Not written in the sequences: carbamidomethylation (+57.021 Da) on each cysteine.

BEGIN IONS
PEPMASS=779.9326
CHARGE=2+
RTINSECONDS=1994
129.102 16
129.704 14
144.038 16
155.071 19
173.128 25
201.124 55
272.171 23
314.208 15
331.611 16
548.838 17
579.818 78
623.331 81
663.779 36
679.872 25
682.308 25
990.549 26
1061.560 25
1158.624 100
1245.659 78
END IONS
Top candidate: SLISPAGEQYKLPR (prob. 90%)
Mods: none
Elemental formula: C70H115N19O21
Backbone bonds with an ion: 6 of 13
Order not fixed by the main ion series: S1-L2, G7-L12, P13-R14
Labelled peaks: 272.171 -> y2 +PR | 990.549 -> y8 | 1061.560 -> y9 +A | 1158.624 -> y10 +P | 579.818 -> y10 2+ | 1245.659 -> y11 +S | 623.331 -> y11 2+ | 679.872 -> y12 2+ +I | 201.124 -> b2 +SL | 314.208 -> b3 +I | 173.128 -> a2

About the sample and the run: The digesting enzyme was trypsin. MS/MS on LTQ Orbitrap Elite, fragmentation by HCD.